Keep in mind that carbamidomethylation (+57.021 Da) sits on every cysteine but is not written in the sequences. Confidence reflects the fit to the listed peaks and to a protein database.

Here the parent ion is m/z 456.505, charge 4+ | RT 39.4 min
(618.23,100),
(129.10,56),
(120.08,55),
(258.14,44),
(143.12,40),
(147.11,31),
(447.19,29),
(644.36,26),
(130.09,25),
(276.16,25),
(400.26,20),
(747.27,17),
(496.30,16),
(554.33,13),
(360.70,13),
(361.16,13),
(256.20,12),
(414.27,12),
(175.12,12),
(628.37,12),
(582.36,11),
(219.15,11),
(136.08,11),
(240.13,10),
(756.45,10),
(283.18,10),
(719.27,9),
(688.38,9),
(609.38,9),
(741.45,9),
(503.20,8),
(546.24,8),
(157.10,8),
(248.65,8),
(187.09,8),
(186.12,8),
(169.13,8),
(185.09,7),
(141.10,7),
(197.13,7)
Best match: KGLPTGLFVEHPLTGEK
ID confidence: 90%
Modified residues: none
Monoisotopic mass: 1821.9989 Da
Intensity explained: 39%
Bonds covered: 5 of 16
Neutral mass: 1821.991 Da
Order taken from the database: K1-G2, L3-G6, L7-H11, P12-G15
Peak annotations:
y1-H2O: 129.10
immonium F: 120.08
y2-H2O: 258.14
y1: 147.11
y6: 644.36
y1-NH3: 130.09
y2: 276.16
b6: 554.33
b2: 186.12
b3-H2O^2: 141.10

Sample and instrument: The digestion used trypsin. Acquisition: HCD on Q Exactive Plus.